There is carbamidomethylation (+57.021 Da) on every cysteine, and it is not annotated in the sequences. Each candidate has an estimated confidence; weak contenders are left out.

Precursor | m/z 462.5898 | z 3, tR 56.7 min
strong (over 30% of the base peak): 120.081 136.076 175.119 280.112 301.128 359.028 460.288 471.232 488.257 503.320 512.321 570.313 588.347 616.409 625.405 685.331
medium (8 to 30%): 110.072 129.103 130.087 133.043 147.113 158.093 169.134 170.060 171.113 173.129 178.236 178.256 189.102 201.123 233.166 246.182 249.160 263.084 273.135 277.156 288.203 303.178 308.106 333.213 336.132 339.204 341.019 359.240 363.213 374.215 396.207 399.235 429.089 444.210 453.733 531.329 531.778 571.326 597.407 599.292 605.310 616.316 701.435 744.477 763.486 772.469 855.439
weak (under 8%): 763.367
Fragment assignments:
- y1 +R, 175.12
- y2 +I, 288.20
- y3 +A, 359.24
- y4 +T, 460.29
- y5 +A, 531.33
- y6 +G, 588.35
- y7 +L, 701.44
- b2 +HY, 301.13
- b4 +LG, 471.23
- b6 +VD, 685.33
- b8 +LG, 855.44
- y1-NH3, 158.09
- y6-NH3, 571.33
- b3-H2O, 396.21
- a2, 273.14
- Imm-H, 110.07
- Imm-Y, 136.08
Possible sequences:
* HYLGVDLGATAIR (confidence 99%)
Formula: C62H100N18O18 | Matched intensity: 34% | Bonds covered: 9 of 12 | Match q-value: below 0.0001 | Organism: Moorella thermoacetica | Measured neutral mass: 1384.748 Da | Order not shown by the fragments: H1-Y2, L3-G4, V5-D6
Probable co-eluting peptide: RLELIFQNAAGR, 3+, precursor 463.27. Ions: y3 303.18, y4 374.22, b3 399.24, y5 488.26, b4 512.32, y6 616.32, b5 625.41, b6 772.47

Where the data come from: organism=Moorella thermoacetica ATCC 39073. Cleaved with trypsin. Spectra from Orbitrap Fusion Lumos, fragmentation method HCD.